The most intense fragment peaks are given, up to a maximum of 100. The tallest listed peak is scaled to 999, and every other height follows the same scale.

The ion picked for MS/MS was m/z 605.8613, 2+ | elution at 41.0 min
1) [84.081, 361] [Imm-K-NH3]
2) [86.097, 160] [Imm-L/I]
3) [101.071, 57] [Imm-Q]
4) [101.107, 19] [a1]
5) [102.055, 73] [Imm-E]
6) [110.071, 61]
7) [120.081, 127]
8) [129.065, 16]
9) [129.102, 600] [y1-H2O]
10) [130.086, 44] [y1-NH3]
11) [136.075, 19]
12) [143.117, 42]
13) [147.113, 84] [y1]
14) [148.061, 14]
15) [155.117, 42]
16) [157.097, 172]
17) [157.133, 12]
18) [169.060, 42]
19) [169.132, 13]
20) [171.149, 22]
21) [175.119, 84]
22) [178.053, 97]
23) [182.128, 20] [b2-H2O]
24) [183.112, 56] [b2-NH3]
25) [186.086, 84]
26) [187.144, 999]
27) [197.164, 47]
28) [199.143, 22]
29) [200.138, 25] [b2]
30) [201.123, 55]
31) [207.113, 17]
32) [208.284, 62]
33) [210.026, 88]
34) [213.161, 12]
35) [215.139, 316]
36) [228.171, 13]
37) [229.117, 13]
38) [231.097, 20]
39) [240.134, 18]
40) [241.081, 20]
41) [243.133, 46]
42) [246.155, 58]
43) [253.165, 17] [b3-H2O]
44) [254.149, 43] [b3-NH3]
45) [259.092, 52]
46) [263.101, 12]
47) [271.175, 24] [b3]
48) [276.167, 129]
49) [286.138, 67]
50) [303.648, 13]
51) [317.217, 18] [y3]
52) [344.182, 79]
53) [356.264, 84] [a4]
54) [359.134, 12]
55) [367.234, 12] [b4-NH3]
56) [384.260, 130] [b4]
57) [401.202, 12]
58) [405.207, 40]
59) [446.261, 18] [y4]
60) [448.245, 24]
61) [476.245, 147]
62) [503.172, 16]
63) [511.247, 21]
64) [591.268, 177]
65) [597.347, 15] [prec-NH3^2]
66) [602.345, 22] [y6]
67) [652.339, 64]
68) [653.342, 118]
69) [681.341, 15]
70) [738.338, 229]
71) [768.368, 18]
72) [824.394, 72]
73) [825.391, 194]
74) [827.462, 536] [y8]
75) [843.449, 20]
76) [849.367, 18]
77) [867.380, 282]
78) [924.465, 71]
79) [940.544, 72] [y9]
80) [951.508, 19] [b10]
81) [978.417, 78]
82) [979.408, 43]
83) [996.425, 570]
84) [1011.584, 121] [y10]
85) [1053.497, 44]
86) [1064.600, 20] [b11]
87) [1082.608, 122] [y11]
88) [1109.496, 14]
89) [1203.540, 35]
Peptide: KAALPQGVEGLK (confident, 99%)
Modified residues: none
Calculated mass: 1209.7081 Da
Precursor error: -0.1 ppm
Share of listed intensity explained: 34%
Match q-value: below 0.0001
Protein's organism: Amycolatopsis mediterranei
Observed mass: 1209.708 Da
Another precursor seems to contribute: TLEEFDAETR/2 at m/z 605.78, with y1 175.119, b2 215.139, y2 276.167, b3 344.182, y3 405.207, y4 476.245, y5 591.268, y6 738.338, y7 867.380, y8 996.425

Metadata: Organism of origin: Amycolatopsis mediterranei S699. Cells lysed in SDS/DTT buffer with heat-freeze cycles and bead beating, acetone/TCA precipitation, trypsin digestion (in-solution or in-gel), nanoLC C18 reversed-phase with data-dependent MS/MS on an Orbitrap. The enzyme used for digestion was trypsin. What were the spectra measured on? Q Exactive.